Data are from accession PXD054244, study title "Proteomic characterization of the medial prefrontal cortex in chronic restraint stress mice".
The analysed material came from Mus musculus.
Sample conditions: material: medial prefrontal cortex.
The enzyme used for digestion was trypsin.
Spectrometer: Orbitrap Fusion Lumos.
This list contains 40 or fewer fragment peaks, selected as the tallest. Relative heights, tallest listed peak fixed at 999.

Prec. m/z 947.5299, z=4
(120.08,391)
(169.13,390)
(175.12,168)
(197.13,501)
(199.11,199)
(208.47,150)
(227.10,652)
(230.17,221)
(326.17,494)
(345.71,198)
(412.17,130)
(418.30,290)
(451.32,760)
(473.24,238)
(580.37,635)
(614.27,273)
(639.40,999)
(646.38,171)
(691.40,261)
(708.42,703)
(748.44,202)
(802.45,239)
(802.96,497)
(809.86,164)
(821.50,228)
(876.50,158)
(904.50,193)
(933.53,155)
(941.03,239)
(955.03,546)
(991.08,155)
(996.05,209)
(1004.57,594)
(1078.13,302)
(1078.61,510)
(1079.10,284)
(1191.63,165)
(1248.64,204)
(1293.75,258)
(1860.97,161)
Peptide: (+304.21)-LGWSPK(+304.21)PGGDFGTVFPEIPVEFLQEK(+304.21) (0.90)
Formula: C161[13C]21H275N33[15N]6O47 | Calculated monoisotopic mass: 3786.0854 Da | Backbone bonds with an ion: 12 of 25 | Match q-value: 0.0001 | Species: Mus musculus | Observed mass: 3786.090 Da
Fragment matches: {"639.40": "b6²⁺", "451.32": "y1", "708.42": "y3", "227.10": "internal PE", "580.37": "y2", "1004.57": "b14²⁺", "955.03": "b13²⁺", "197.13": "internal PV", "326.17": "internal PVE", "120.08": "imm. F", "169.13": "internal PV-CO", "418.30": "b1", "691.40": "y3-NH3", "1293.75": "y8", "802.45": "b10²⁺", "473.24": "internal VFPE", "821.50": "y4", "996.05": "b14-NH3²⁺", "748.44": "b4", "199.11": "internal PE-CO", "345.71": "y3-H2O²⁺", "904.50": "b12²⁺"}